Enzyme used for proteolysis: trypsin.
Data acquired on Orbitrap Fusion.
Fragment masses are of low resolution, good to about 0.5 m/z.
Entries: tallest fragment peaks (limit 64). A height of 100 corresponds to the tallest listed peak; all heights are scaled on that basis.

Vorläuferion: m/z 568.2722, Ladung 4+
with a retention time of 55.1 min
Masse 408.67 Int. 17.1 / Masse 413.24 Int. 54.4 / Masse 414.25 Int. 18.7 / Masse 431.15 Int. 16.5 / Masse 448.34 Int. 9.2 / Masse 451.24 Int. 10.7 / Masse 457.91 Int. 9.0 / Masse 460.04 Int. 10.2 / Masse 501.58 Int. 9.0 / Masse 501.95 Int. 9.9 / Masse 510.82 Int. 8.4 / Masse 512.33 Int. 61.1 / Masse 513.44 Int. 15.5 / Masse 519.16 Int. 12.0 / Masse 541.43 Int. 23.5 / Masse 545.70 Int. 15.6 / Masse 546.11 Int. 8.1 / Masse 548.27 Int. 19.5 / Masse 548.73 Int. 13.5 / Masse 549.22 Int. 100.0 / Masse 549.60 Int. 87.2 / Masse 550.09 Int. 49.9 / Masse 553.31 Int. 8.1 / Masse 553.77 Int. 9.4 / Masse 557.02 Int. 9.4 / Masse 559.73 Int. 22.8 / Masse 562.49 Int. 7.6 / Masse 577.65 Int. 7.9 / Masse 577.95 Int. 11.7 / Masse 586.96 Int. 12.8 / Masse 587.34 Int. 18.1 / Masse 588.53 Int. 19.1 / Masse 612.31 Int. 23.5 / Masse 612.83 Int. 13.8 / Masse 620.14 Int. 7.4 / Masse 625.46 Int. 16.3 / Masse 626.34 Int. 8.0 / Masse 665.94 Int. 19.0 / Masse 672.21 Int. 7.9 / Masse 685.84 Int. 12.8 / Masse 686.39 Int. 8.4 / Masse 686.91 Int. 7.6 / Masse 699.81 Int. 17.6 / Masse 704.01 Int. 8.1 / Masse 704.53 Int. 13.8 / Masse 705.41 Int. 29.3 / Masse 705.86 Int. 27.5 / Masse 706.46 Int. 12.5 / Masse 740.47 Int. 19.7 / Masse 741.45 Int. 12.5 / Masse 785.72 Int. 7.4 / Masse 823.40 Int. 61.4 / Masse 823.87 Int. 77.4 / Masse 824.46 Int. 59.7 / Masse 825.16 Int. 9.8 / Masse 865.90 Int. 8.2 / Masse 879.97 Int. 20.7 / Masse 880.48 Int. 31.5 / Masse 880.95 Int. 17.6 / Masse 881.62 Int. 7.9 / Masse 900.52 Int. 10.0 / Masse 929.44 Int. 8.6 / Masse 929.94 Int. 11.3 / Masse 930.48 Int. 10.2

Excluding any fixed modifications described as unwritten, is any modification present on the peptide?
Yes, it has a TMTpro tag on the N-terminus, carbamidomethylation on C3, carbamidomethylation on C4 and carbamidomethylation on C10.

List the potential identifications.
#1 [TMTpro]-VHC[Carbamidomethyl]C[Carbamidomethyl]PHGAFC[Carbamidomethyl]DLVHTR (very high, 99%)

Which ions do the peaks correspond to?
413.24: y3 +HTR, 512.33: y4 +V, 625.46: y5 +L, 740.47: y6 +D, 900.52: y7 +C[Carbamidomethyl], 559.73: y9(2+) +AF, 588.53: y10(2+) +G, 705.41: y12(2+) +PH, 785.72: y13(2+) +C[Carbamidomethyl], 577.65: y14(3+) +C[Carbamidomethyl], 541.43: b2 +[TMTpro]-VH, 612.31: b8(2+), 685.84: b9(2+) +F, 823.40: b11(2+) +C[Carbamidomethyl]D, 549.60: b11(3+), 879.97: b12(2+) +L, 929.44: b13(2+) +V, 620.14: b13(3+), 414.25: y3 13C, 626.34: y5 13C

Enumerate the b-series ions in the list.
b2, b8, b9, b11, b12 and b13.

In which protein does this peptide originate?
Progranulin (GRN, F7HAN1), residues 162 to 177; number of other genes with the same peptide: 1.